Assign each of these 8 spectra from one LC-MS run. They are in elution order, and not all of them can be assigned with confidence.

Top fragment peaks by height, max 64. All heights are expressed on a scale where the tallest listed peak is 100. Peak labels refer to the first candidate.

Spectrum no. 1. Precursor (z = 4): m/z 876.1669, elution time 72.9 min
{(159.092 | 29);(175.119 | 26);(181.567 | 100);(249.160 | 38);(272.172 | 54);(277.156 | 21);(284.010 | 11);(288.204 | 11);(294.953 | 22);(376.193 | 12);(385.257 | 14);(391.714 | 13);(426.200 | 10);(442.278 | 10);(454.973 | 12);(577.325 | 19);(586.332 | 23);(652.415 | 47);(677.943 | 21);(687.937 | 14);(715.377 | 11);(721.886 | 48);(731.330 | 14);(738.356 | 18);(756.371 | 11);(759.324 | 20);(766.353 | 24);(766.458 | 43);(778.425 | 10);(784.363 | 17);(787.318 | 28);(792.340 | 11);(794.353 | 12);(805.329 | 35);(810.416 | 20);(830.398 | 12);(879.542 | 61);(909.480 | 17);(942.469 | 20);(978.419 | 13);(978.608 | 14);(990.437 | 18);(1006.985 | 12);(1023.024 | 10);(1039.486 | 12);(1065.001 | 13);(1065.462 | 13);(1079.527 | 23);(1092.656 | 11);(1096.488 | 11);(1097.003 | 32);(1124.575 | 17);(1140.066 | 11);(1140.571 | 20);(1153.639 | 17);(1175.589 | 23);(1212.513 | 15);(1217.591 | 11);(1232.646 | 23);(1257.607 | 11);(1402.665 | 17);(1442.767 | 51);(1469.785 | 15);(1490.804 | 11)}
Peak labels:
- 175.119: y1 +R
- 288.204: y2 +L
- 942.469: y7
- 1079.527: y8 +H
- 1402.665: y10 +WH
- 1096.488: y16(2+)
- 731.330: y16(3+)
- 810.416: b7
- 909.480: b8 +V
- 1124.575: b10 +TN
- 159.092: imm. W
Candidate: YPIEHGIVTNWDDM(+15.99)EK(+42.01)IWHHTFYNELR
Chance of being right: 0.90
Theoretical neutral mass: 3500.6248 Da
From protein: Actin (ACT1, P60010)

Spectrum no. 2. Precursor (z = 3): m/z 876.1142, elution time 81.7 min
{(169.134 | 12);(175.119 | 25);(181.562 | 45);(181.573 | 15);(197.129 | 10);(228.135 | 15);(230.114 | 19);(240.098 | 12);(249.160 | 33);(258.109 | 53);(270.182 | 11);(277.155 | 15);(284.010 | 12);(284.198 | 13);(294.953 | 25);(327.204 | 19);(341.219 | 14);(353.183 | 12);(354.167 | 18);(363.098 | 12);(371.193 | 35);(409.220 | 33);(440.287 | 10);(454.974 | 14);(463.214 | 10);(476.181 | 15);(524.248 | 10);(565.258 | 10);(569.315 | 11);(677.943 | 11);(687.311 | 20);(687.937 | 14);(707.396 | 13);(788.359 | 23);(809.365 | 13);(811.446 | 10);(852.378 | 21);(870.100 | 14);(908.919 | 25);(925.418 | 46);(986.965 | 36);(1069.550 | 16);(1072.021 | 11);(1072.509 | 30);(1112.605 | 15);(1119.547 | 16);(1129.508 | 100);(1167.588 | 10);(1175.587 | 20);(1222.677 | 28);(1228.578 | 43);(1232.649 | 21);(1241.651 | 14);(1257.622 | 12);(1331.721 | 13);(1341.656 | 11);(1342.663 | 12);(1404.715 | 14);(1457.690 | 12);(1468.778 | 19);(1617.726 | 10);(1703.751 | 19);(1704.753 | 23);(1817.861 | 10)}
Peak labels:
- 175.119: y1 +R
- 409.220: y3 +YA
- 524.248: y4 +D
- 687.311: y5 +Y
- 788.359: y6 +T
- 925.418: y7 +H
- 463.214: y7(2+)
- 1129.508: y9 +GF
- 565.258: y9(2+)
- 1228.578: y10 +V
- 1341.656: y11 +L
- 1703.751: y14 +SC(+57.02)D
- 852.378: y14(2+)
- 908.919: y15(2+) +L
- 986.965: y17(2+) +GV
- 1072.021: y18(2+) +K(+42.01)
- 258.109: b2 +QE
- 371.193: b3 +I
- 1119.547: y19-H2O(2+)
- 240.098: b2-H2O
- 353.183: b3-H2O
- 354.167: b3-NH3
- 230.114: a2
- 870.100: p-H2O(3+)
- 228.135: K(+42.01)G internal
- 270.182: GVL internal
- 284.198: LK(+42.01) internal
- 327.204: K(+42.01)GV internal
- 341.219: LK(+42.01)G internal
- 363.098: SC(+57.02)D internal
- 440.287: LK(+42.01)GV internal
- 476.181: LSC(+57.02)D internal
- 1342.663: y11 13C
- 1704.753: y14 13C
Candidate: QEILK(+42.01)GVLSC(+57.02)DLVGFHTYDYAR
Chance of being right: 0.90
Theoretical neutral mass: 2625.2897 Da
From protein: Alpha,alpha-trehalose-phosphate synthase [UDP-forming] 56 kDa subunit (TPS1, Q00764)

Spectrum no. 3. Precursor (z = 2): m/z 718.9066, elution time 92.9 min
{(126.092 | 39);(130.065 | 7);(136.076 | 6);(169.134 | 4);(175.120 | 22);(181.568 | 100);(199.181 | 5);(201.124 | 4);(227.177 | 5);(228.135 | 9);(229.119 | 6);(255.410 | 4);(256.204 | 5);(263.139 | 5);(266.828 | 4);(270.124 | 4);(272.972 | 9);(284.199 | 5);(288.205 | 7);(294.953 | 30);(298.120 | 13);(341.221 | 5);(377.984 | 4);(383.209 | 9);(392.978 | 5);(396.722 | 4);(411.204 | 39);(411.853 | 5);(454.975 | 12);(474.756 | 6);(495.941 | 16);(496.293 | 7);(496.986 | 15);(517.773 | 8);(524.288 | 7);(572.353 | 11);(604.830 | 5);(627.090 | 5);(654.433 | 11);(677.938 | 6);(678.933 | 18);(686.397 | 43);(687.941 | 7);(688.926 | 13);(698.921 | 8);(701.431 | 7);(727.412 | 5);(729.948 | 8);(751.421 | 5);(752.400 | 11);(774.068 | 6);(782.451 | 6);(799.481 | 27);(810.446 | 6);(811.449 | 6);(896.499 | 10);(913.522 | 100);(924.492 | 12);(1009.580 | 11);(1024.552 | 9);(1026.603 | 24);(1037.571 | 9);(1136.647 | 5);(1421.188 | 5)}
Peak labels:
- 175.120: y1 +R
- 288.205: y2 +I
- 572.353: y4 +NK(+42.01)
- 686.397: y5 +N
- 799.481: y6 +L
- 913.522: y7 +N
- 1026.603: y8 +I
- 298.120: b2 +(-17.03)-QW
- 411.204: b3 +L
- 524.288: b4 +I
- 751.421: b6 +NL
- 782.451: y6-NH3
- 896.499: y7-NH3
- 1009.580: y8-NH3
- 270.124: a2
- 383.209: a3
- 496.293: a4
- 199.181: LI-CO internal
- 227.177: LI internal
- 228.135: IN internal
- 256.204: K(+42.01)I-CO internal
- 284.199: K(+42.01)I internal
- 341.221: LIN internal
- 126.092: imm. K(ac)-NH3
Candidate: (-17.03)-QWLINLNNK(+42.01)IR
Chance of being right: 0.99
Theoretical neutral mass: 1435.7936 Da
From protein: m7GpppX diphosphatase (DCS1, Q06151)

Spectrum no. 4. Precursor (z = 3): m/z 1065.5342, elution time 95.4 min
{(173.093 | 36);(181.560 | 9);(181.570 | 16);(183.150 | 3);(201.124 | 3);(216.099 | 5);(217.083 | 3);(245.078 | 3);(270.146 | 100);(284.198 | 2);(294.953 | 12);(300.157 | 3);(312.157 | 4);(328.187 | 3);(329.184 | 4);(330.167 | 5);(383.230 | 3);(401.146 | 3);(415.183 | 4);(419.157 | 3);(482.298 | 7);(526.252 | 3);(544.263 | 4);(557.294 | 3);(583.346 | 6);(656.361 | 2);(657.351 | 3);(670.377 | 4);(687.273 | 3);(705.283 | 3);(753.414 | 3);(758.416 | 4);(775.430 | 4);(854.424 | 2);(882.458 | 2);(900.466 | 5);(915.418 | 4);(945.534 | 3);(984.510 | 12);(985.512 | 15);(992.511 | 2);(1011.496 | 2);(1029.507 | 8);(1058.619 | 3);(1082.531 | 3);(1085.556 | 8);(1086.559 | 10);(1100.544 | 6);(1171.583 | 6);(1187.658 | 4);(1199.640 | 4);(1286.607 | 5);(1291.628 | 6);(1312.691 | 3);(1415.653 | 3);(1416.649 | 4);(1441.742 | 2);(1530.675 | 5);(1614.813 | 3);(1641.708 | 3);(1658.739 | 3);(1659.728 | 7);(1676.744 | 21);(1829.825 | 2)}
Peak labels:
- 758.416: y7
- 984.510: y9 +PE
- 1085.556: y10 +T
- 1312.691: y12 +NI
- 419.157: b4
- 705.283: b7 +ANT
- 401.146: b4-H2O
- 687.273: b7-H2O
- 985.512: y9 13C
- 1086.559: y10 13C
Candidate: (-17.03)-QYSGANTATFQK(+42.01)FITAQNITPEGLENIGR
Chance of being right: 0.60

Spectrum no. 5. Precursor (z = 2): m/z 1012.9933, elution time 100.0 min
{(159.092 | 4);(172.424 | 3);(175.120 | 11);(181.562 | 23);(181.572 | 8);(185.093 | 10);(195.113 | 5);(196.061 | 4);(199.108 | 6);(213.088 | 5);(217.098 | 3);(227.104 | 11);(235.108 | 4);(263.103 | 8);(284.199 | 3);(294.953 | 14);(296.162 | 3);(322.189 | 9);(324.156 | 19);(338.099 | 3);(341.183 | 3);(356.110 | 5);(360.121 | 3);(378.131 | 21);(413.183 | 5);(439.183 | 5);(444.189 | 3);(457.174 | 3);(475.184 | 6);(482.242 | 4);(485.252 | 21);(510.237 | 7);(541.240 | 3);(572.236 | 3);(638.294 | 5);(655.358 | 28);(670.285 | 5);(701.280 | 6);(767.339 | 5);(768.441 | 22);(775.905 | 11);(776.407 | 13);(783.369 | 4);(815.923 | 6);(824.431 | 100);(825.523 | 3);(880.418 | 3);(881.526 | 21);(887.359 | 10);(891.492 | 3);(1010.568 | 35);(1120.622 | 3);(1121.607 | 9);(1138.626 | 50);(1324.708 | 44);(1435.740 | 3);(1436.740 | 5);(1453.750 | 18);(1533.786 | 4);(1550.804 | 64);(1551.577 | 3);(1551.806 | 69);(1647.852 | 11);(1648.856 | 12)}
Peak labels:
- 175.120: y1 +R
- 322.189: y2 +F
- 485.252: y3 +Y
- 655.358: y4 +K(+42.01)
- 768.441: y5 +I
- 881.526: y6 +I
- 1010.568: y7 +E
- 1138.626: y8 +Q
- 1324.708: y9 +W
- 1453.750: y10 +E
- 1550.804: y11 +P
- 775.905: y11(2+)
- 1647.852: y12 +P
- 824.431: y12(2+)
- 263.103: b2 +FD
- 378.131: b3 +D
- 475.184: b4 +P
- 572.236: b5 +P
- 701.280: b6 +E
- 887.359: b7 +W
- 1120.622: y8-H2O
- 1121.607: y8-NH3
- 1435.740: y10-H2O
- 1533.786: y11-NH3
- 815.923: y12-NH3(2+)
- 360.121: b3-H2O
- 457.174: b4-H2O
- 235.108: a2
- 185.093: DP-CO internal
- 195.113: PP internal
- 199.108: PE-CO internal
- 213.088: DP internal
- 227.104: PE internal
- 284.199: IK(+42.01) internal
- 324.156: PPE internal
- 413.183: PEW internal
- 439.183: DPPE internal
- 444.189: EWQ internal
- 510.237: PPEW internal
- 541.240: PEWQ internal
- 638.294: PPEWQ internal
- 670.285: PEWQE internal
- 767.339: PPEWQE internal
- 783.369: PEWQEI internal
- 159.092: imm. W
- 776.407: y11(2+) 13C
- 1551.806: y11 13C
- 1648.856: y12 13C
Candidate: FDDPPEWQEIIK(+42.01)YFR
Chance of being right: 0.99
Theoretical neutral mass: 2023.9680 Da
From protein: Translation initiation factor RLI1 (RLI1, Q03195)

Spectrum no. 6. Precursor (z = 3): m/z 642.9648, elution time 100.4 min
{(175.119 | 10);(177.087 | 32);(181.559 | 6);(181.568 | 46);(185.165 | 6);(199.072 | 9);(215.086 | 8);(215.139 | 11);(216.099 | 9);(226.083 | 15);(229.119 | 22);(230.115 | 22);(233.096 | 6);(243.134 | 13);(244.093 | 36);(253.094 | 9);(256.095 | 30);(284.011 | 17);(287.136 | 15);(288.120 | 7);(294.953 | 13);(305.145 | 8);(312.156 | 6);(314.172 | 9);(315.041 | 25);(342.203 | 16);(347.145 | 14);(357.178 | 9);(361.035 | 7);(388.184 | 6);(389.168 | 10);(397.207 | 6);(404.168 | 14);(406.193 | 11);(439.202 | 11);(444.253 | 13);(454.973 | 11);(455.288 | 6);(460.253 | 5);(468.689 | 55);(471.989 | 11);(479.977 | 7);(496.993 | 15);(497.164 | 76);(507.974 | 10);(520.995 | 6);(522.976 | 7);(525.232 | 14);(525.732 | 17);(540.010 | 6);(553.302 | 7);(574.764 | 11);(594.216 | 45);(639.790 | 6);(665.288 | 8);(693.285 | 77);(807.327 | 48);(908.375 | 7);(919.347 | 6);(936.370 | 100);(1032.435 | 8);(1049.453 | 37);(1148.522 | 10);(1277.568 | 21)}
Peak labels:
- 177.087: y2 +SA
- 305.145: y3 +Q
- 406.193: y4 +T
- 253.094: b2 +HD
- 497.164: b4 +ED
- 594.216: b5 +P
- 693.285: b6 +V
- 347.145: b6(2+)
- 807.327: b7 +N
- 404.168: b7(2+)
- 936.370: b8 +E
- 468.689: b8(2+)
- 1049.453: b9 +L
- 525.232: b9(2+)
- 1148.522: b10 +V
- 574.764: b10(2+)
- 1277.568: b11 +E
- 287.136: y3-H2O
- 288.120: y3-NH3
- 388.184: y4-H2O
- 389.168: y4-NH3
- 919.347: b8-NH3
- 1032.435: b9-NH3
- 665.288: a6
- 908.375: a8
- 215.086: MT-H2O internal
- 215.139: EL-CO internal
- 216.099: QS internal
- 226.083: NE-H2O internal
- 229.119: VE internal
- 230.115: TQ internal
- 233.096: MT internal
- 243.134: EL internal
- 244.093: NE internal
- 312.156: DPV internal
- 342.203: ELV internal
- 357.178: NEL internal
- 455.288: LVEL internal
- 553.302: PVNEL internal
- 525.732: b9(2+) 13C
Candidate: HDEDPVNELVELMTQSA
Chance of being right: 0.99
Theoretical neutral mass: 1925.8677 Da
From protein: Vesicular-fusion protein SEC18 (SEC18, P18759)

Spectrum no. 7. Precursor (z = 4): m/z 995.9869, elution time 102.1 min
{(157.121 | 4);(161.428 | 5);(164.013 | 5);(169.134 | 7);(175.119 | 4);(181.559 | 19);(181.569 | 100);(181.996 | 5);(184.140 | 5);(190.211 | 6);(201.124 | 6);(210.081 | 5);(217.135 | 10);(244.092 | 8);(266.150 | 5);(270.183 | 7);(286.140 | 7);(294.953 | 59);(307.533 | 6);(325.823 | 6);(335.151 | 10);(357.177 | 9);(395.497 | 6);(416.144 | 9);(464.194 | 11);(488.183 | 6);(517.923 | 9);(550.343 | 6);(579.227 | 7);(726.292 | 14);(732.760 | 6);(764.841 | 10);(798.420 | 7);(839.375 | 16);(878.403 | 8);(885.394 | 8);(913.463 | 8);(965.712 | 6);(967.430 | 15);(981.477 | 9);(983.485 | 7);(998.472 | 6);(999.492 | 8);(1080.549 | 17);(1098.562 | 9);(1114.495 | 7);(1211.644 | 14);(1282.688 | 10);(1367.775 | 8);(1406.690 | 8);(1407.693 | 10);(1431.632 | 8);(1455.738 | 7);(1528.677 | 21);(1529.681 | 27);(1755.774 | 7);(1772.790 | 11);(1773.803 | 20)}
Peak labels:
- 175.119: y1 +R
- 335.151: y2 +C(+57.02)
- 464.194: y3 +E
- 579.227: y4 +D
- 726.292: y5 +F
- 839.375: y6 +L
- 967.430: y7 +Q
- 1114.495: y8 +F
- 1431.632: y11 +TDT
- 1528.677: y12 +P
- 764.841: y12(2+)
- 1772.790: y14 +PF
- 798.420: b6
- 999.492: b8 +NS
- 1098.562: b9 +V
- 1211.644: b10 +L
- 1282.688: b11 +A
- 1755.774: y14-NH3
- 878.403: y14-NH3(2+)
- 981.477: b8-H2O
- 1080.549: b9-H2O
- 244.092: AGD internal
- 286.140: DIG internal
- 357.177: QDI internal
- 416.144: GDQD internal
- 1529.681: y12 13C
- 1773.803: y14 13C
Candidate: EFTK(+42.01)HINSVLAGDQDIGDLLPFPTDTFQLFDEC(+57.02)R
Chance of being right: 0.90
Theoretical neutral mass: 3979.8938 Da
From protein: Fimbrin (SAC6, P32599)

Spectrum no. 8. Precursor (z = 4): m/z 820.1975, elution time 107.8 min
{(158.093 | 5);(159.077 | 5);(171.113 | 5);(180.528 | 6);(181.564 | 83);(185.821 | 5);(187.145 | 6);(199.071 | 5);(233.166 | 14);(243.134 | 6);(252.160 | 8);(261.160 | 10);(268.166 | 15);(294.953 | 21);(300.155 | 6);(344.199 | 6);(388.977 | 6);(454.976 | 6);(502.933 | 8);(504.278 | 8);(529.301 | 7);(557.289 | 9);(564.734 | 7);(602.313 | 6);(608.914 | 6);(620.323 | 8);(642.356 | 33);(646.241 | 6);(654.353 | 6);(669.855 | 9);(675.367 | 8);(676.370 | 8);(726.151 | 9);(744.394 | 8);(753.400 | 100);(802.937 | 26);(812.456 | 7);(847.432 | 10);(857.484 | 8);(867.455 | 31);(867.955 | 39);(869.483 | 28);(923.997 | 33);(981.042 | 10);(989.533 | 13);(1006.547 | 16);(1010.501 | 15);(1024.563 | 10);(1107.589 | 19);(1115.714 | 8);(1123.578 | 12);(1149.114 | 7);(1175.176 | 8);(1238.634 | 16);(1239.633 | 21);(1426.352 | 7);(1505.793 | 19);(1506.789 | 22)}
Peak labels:
- 642.356: y5
- 812.456: y7 +GI
- 869.483: y8 +G
- 1006.547: y9 +H
- 1107.589: y10 +T
- 1238.634: y11 +M
- 1505.793: y14 +PAV
- 753.400: y14(2+)
- 802.937: y15(2+) +V
- 867.455: y16(2+) +E
- 923.997: y17(2+) +L
- 261.160: b2 +LF
- 675.367: b6
- 989.533: b10
- 158.093: y1-NH3
- 344.199: b3-H2O
- 744.394: b7-H2O
- 857.484: b8-H2O
- 233.166: a2
- 171.113: LG internal
- 243.134: IE internal
- 268.166: PK(+42.01) internal
- 300.155: K(+42.01)E internal
- 867.955: y16(2+) 13C
- 1239.633: y11 13C
- 1506.789: y14 13C
Candidate: LFTLAESLGGIESLLEVPAVMTHGGIPK(+42.01)EAR
Chance of being right: 0.90
Theoretical neutral mass: 3276.7428 Da
From protein: Cystathionine gamma-lyase (CYS3, P31373)

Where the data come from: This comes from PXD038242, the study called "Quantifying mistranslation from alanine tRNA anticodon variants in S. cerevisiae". Material from Saccharomyces cerevisiae was analysed. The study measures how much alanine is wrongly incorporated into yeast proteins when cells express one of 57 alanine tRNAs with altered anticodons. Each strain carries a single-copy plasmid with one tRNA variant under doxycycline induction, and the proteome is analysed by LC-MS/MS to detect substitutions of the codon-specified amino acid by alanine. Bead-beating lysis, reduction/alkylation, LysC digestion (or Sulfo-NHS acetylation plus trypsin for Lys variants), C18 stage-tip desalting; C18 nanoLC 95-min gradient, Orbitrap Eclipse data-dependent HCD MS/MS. Recorded for this sample: material: cells; medium: medium lacking leucine and uracil. For digestion, trypsin was used. The instrument in this experiment was Orbitrap Eclipse; ions were fragmented by HCD.